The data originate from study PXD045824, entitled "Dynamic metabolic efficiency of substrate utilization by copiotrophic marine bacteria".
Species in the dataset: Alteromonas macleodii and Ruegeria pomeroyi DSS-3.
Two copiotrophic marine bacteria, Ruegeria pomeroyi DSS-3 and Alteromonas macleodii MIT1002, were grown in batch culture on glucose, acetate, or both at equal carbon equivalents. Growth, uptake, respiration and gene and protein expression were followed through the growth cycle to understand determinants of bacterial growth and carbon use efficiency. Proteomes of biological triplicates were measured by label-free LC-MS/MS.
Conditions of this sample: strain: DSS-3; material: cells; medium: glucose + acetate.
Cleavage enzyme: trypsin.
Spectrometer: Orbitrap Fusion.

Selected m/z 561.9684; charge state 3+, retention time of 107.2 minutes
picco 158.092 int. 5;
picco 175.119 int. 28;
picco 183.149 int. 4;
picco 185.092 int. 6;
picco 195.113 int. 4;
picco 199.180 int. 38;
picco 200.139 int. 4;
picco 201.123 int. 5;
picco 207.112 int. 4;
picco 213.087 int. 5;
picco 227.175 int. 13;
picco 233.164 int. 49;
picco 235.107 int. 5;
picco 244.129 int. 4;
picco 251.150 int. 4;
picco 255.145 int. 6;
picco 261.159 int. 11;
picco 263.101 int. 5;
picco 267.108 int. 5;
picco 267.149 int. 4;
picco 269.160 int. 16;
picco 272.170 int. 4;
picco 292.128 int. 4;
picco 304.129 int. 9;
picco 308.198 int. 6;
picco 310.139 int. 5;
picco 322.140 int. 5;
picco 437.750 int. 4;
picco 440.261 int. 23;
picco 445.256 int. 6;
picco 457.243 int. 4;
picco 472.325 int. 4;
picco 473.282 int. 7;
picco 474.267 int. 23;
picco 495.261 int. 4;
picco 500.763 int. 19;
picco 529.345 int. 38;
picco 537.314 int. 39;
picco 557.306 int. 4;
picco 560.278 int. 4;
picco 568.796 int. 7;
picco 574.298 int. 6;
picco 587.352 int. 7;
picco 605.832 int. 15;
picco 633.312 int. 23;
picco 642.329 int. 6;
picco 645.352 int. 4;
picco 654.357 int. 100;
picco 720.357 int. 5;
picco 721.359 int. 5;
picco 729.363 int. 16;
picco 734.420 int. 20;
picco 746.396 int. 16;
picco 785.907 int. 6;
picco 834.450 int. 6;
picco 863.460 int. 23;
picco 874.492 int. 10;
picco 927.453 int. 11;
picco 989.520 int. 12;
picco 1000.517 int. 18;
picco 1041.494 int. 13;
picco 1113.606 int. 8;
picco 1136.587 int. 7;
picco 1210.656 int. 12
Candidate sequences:
- ILSSFFDKIC(cam)GIQR 99%
Mods: carbamidomethylation on C10; Formula: C76H122N20O21S; Monoisotopic mass: 1682.8814 Da; Error: +1.2 ppm; Explained intensity: 28%; Bonds covered: 10 of 13; Protein's organism: Ruegeria pomeroyi; Observed mass: 1682.883 Da; Order taken from the database: G11-Q13
Peaks accounted for:
175.12,y1+
473.28,y4+
633.31,y5+
746.40,y6+
874.49,y7+
437.75,y7++
989.52,y8+
495.26,y8++
1136.59,y9+
568.80,y9++
642.33,y10++
729.36,y12++
785.91,y13++
227.18,b2+
158.09,y1-NH3+
560.28,y9-NH3++
720.36,y12-H2O++
199.18,a2+
304.13,internal-SSF-H2O
322.14,internal-SSF
Likely interfering peptide: LFDPPLHEFLPTTR, charge 3, m/z 561.63; its peaks: b2+ 261.16, y4+ 474.27, y5+ 587.35, y6+ 734.42, y7+ 863.46, y8+ 1000.52, y9+ 1113.61, y10+ 1210.66